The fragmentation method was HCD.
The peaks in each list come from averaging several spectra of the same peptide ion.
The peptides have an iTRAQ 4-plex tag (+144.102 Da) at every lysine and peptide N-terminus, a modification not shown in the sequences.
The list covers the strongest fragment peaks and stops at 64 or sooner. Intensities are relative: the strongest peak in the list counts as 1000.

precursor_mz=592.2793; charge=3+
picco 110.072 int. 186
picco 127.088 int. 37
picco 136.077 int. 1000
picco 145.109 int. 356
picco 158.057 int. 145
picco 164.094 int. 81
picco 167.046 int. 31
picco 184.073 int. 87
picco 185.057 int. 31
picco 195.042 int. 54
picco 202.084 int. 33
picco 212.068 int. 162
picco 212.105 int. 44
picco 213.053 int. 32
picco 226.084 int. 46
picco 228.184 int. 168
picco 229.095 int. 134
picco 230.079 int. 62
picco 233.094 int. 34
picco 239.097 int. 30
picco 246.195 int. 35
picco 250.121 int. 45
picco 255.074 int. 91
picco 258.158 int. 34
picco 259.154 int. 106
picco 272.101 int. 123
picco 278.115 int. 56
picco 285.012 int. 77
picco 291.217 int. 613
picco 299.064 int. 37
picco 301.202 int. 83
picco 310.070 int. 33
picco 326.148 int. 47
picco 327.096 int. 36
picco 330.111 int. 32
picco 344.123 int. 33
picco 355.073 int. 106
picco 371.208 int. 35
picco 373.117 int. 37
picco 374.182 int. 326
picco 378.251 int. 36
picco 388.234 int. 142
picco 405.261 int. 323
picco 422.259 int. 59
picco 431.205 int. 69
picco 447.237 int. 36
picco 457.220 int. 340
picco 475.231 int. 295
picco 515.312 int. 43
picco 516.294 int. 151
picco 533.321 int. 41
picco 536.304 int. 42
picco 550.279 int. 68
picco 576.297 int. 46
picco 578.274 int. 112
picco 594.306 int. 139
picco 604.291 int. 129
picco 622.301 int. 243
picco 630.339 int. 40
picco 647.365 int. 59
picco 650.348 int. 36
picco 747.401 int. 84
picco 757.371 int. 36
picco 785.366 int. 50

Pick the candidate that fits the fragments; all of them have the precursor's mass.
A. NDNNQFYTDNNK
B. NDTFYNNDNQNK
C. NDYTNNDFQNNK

B
Looking at matched b and y ions, we get 4 for A, 9 for B and 5 for C.

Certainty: near certain
Identified fragments: imm(Y) = 136.077, cleaved tag = 145.109, internal ND-CO = 202.084, internal NN = 229.095, internal ND = 230.079, internal YN-CO = 250.121, b1 = 259.154, internal YN = 278.115, y1 = 291.217, internal NND = 344.123, b2 = 374.182, y2-NH3 = 388.234, y2 = 405.261, a3 = 447.237, b3-H2O = 457.220, b3 = 475.231, y3-H2O = 515.312, y3-NH3 = 516.294, y3 = 533.321, a4 = 594.306, b4-H2O = 604.291, b4 = 622.301, y4-NH3 = 630.339, y4 = 647.365, a5 = 757.371, b5 = 785.366